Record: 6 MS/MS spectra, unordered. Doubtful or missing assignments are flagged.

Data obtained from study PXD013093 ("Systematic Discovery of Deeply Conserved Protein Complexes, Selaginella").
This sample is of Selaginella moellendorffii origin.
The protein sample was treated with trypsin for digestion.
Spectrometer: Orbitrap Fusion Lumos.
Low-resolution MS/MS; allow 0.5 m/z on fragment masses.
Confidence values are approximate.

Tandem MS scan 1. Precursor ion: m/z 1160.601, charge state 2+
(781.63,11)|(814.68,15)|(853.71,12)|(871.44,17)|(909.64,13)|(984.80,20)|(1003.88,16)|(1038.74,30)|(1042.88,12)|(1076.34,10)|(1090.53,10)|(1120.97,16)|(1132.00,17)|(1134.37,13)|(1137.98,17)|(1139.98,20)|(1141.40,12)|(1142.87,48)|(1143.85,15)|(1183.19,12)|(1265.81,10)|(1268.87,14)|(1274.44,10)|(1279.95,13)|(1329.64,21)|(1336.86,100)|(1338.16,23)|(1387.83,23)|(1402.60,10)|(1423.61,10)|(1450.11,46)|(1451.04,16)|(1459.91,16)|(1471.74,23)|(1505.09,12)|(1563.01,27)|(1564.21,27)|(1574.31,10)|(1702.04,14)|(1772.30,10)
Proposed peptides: none found

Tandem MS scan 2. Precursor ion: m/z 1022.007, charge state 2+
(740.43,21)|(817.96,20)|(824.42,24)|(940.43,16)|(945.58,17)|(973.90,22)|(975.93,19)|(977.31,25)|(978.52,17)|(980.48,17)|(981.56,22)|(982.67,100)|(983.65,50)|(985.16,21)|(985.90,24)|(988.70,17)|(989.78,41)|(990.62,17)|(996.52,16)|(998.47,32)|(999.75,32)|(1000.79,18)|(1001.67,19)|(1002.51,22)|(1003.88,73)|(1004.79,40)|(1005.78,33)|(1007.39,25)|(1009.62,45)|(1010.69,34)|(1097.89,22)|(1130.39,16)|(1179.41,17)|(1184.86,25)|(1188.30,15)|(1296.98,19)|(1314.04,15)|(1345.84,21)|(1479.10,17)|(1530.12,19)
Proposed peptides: unidentified

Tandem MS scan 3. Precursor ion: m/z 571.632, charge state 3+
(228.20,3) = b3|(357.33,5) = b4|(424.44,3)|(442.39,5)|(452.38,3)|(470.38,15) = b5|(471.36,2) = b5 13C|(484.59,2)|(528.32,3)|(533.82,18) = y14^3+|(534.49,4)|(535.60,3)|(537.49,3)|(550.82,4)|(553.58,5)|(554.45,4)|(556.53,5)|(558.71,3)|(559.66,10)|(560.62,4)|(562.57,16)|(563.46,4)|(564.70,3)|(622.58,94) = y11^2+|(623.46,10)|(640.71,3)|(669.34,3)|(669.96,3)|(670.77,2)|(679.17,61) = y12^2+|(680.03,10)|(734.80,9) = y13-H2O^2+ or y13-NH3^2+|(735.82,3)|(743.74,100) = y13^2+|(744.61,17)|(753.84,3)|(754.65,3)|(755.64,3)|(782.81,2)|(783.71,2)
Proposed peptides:
- GGIELPNEASVDDLKR	80%
- another sequence or form	20%

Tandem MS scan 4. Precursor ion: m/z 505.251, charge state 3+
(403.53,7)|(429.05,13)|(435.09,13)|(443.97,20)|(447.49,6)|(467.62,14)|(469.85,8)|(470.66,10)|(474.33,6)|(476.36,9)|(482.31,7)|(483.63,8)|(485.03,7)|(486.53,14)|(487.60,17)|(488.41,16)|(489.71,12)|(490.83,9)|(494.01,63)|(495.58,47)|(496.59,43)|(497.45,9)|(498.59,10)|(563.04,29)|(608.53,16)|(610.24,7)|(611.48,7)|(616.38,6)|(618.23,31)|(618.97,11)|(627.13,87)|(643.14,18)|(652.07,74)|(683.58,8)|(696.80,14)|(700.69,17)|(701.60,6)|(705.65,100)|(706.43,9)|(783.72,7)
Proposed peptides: unidentified

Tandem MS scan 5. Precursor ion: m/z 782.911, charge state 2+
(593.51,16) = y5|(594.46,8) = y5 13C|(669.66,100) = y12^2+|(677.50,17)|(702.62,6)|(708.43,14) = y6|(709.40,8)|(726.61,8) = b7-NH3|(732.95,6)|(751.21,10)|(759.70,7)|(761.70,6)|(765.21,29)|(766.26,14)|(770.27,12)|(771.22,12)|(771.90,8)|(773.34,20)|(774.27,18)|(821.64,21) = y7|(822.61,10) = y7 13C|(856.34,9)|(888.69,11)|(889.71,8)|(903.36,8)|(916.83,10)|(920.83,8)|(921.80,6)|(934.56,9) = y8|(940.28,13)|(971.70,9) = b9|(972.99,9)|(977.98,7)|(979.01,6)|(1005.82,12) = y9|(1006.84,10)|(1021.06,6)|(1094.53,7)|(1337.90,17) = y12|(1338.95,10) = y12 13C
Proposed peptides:
- LLANM[+15.9949]AILDPDSFK selected as M+1	75%
- another sequence or form	25%

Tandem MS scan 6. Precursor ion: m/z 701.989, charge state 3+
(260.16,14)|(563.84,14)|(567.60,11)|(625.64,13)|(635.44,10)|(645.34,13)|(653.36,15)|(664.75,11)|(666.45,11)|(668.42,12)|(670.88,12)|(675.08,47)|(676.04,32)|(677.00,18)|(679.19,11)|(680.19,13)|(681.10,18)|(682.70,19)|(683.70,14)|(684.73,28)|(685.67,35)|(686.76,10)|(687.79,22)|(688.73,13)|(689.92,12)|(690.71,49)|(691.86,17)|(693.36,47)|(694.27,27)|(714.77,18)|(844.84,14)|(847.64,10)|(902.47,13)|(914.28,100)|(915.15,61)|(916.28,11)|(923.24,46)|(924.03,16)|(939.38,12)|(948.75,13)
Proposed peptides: no reliable match